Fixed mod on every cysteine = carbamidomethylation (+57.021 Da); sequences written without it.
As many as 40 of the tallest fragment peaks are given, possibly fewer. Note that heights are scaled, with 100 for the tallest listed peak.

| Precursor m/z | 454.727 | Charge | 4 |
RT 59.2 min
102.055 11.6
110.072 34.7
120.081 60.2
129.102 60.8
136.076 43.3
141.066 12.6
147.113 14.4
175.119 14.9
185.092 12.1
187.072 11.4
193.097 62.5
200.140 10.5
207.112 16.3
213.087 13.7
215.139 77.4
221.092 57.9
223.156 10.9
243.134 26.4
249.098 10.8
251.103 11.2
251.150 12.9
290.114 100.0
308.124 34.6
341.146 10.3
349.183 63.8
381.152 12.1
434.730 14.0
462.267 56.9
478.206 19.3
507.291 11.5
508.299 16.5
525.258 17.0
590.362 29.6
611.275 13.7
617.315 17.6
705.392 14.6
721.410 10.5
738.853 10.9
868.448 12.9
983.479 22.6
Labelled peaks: 102.055 imm E; 110.072 imm H; 136.076 imm Y; 175.119 y1; 185.092 internal PD-CO; 213.087 internal PD; 215.139 a2; 223.156 internal HI-CO; 243.134 b2; 251.150 internal HI; 341.146 internal PDQ; 349.183 y3; 381.152 internal DQH; 434.730 y7 2+; 462.267 y4; 478.206 internal PDQH; 525.258 y13 3+; 590.362 y5; 617.315 y10 2+; 705.392 y6; 738.853 y12 2+; 868.448 y7; 983.479 y8
Putative peptide: LEPDQHIDYDKISSR
Reliability: 0.99
Mods: none; Monoisotopic mass: 1814.8799 Da; Intensity explained: 52%; Bonds covered: 10 of 14; Precursor neutral mass: 1814.879 Da; Cleavage: one end was not made by the enzyme

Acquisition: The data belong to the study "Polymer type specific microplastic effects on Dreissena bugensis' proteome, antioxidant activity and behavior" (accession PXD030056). The sample analysed here came from Dreissena rostriformis bugensis. Sample details: material: digestive gland. Digestion protease: trypsin. Mass spectrometer used: Q Exactive HF-X.